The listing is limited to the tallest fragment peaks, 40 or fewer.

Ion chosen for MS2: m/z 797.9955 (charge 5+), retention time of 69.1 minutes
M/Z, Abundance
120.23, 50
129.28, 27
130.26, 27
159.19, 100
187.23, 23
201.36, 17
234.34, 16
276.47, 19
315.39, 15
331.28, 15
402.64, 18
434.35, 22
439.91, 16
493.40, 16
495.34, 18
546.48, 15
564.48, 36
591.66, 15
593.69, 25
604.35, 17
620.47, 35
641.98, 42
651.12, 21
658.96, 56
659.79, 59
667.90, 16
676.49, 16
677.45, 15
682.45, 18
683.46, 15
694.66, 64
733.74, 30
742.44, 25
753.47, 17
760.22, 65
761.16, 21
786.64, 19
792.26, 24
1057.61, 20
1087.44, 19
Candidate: KVQHAPPEM[Oxidation]GPQPSAEASWQ[Deamidated]FFMSDKPLNLSVSLSK (toss-up); or KVQHAPPEM[Oxidation]GPQ[Deamidated]PSAEASWQFFMSDKPLNLSVSLSK (long shot); or KVQHAPPEM[Oxidation]GPQPSAEASWQFFMSDKPLNLSVSLSK via the M+1 peak (long shot); or KVQHAPPEM[Oxidation]GPQPSAEASWQFFMSDKPLN[Deamidated]LSVSLSK (long shot)
Measured neutral mass: 3984.941 Da
Peak labels (top candidate): immonium F 120.23 | y1-H2O 129.28 | y1-NH3 130.26 | immonium W 159.19 | y2 234.34 | b6^2+ 331.28 | y4 434.35 | b4 493.40 | b10^2+ or b5-H2O 546.48 | b5 564.48 | y11^2+ 593.69 | y6 620.47 | y12^2+ 651.12 | b12^2+ 658.96 | b19^3+ 682.45 | y13^2+ 694.66 | y7 733.74 | y14^2+ 760.22 | b15^2+ 786.64 | y10 1057.61 | b20^2+ 1087.44

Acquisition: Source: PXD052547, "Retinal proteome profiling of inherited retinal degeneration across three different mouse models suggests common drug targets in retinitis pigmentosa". Species sampled: Mus musculus. The sample: material: retina; genotype: RhoP23H/WT heterozygous; health: retinitis pigmentosa model (autosomal dominant). The proteins underwent trypsin digestion. Spectra were acquired by HCD fragmentation; the instrument was Orbitrap Fusion Lumos. Fragment masses are of low resolution, good to about 0.5 m/z.